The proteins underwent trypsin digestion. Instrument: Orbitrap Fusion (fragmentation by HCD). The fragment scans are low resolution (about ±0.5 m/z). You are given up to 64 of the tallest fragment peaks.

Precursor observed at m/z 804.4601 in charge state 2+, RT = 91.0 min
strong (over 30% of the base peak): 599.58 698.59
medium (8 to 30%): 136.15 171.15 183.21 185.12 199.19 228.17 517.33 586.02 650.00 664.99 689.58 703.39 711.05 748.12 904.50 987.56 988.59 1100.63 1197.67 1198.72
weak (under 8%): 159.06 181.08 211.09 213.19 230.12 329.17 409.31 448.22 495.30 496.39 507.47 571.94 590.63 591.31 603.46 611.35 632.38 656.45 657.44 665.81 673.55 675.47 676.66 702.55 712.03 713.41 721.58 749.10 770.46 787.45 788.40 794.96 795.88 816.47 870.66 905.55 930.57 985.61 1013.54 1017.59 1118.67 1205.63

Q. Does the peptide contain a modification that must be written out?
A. No modification to report.

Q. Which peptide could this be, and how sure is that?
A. IVPTPIGNLADITQR
Probability: 0.99

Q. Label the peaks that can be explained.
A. {"a2": 185.12, "b2": 213.19, "y4": 517.33, "y11²⁺": 599.58, "b6-H2O": 603.46, "y5": 632.38, "y12²⁺": 650.00, "y13-H2O²⁺": 689.58, "y13²⁺": 698.59, "y6": 703.39, "y14²⁺": 748.12, "y7": 816.47, "b9": 905.55, "y8": 930.57, "y9": 987.56, "y9 isotope": 988.59, "y10": 1100.63, "y11": 1197.67, "y11 isotope": 1198.72}